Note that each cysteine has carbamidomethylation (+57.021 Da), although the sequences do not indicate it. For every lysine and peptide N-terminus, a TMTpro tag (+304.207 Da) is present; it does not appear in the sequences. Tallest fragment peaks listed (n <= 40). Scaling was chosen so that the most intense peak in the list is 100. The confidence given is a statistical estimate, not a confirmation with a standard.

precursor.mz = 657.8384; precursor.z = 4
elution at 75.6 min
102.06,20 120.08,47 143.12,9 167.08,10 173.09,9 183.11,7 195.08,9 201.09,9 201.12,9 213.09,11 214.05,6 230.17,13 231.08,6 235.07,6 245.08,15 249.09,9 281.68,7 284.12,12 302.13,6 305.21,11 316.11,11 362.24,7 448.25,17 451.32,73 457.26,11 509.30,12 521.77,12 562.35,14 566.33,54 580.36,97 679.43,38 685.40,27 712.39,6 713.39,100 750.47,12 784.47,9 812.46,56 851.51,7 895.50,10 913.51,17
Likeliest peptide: GFGFVTM[+15.9949]SSVDEAETAVEK (0.99)
Mods: oxidation on M7
Intensity explained: 87%
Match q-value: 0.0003
Order not fixed by the main ion series: M7-E14
Fragment assignments: b4 at 713.39, y2 at 580.36, y1 at 451.32, b5 at 812.46, b3 at 566.33, imm F at 120.08, y3 at 679.43, a4 at 685.40, imm E at 102.06, b6 at 913.51, int(DE) at 245.08, y2-18 at 562.35, b2 at 509.30, int(SVD-18) at 284.12, y4 at 750.47, tag ion at 305.21, int(DEA) at 316.11, b6-18 at 895.50, int(VT) at 201.12, int(TM[+15.9949]) at 249.09, int(TA) at 173.09, a5 at 784.47, int(EA) at 201.09, b1 at 362.24, int(VT-18) at 183.11, y2-18^2 at 281.68, y5 at 851.51, int(TM[+15.9949]-18) at 231.08, int(SVD) at 302.13, int(M[+15.9949]S) at 235.07

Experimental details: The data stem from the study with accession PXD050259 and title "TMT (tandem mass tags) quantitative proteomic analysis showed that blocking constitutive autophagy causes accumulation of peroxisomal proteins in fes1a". Source species: Arabidopsis thaliana. Experimental condition: material: seedlings; medium: MS solid medium. Enzyme used for proteolysis: trypsin. The fragmentation method was HCD, and the measurements were made on Q Exactive HF.